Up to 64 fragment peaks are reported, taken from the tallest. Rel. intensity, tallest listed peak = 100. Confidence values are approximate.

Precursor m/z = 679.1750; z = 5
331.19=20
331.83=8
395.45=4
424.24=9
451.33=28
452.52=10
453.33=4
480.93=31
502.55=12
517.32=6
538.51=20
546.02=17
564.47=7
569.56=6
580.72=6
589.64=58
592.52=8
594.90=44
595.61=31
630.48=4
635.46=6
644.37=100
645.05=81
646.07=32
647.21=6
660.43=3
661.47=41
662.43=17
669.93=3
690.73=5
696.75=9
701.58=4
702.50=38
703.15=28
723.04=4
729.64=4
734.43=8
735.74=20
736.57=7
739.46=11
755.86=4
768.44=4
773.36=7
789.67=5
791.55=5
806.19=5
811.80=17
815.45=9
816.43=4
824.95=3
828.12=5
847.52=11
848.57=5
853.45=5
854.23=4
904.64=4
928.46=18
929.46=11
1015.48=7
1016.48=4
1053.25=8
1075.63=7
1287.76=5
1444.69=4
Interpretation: (tmtpro)-NLSDLIDLVPSLC(cam)EDLLSSVDQPLK(tmtpro) (99%)
Modifications: a TMTpro tag on the N-terminus, carbamidomethylation on C13 and a TMTpro tag on K25
Elemental formula: C137[13C]14H253N31[15N]4O49S
Calculated mass: 3390.8453 Da
Mass error: -2.0 ppm
Backbone bonds with an ion: 14 of 24
Source protein: F-actin-capping protein subunit beta (CAPZB, P47756)
Taxon: Homo sapiens
Order taken from the database: N1-D4, P10-D15, V20-D21
Ions assigned: 331.19 -> y3++ | 395.45 -> y4++ | 424.24 -> b5++ | 451.33 -> y1+ | 452.52 -> y1+ iso1 | 480.93 -> b6++ | 502.55 -> y6++ | 538.51 -> b7++ | 546.02 -> y7++ | 564.47 -> y2+ | 589.64 -> y8++ | 594.90 -> b8++ | 644.37 -> b9++ or y3-NH3+ | 661.47 -> y3+ | 662.43 -> y3+ iso1 | 702.50 -> y10++ | 734.43 -> b4+ | 789.67 -> y4+ | 815.45 -> y12-H2O++ | 847.52 -> b5+ | 848.57 -> b5+ iso1 | 928.46 -> b14-H2O++ | 1053.25 -> y16++ | 1075.63 -> b7+ | 1287.76 -> b9+

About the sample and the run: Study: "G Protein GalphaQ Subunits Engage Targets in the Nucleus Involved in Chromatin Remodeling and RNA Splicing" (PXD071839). Taxonomy: Homo sapiens. Experimental condition: strain: HEK293A; material: cells; extract: streptavidin pulldown of biotinylated proteins; multiplexed conditions: Galphaq(Q209L)-TurboID, Galphaq(wild type)-TurboID, TurboID-CaaX control. Cleaved with trypsin. Spectra from Orbitrap Fusion, fragmentation method CID. Low-resolution MS/MS; allow 0.5 m/z on fragment masses.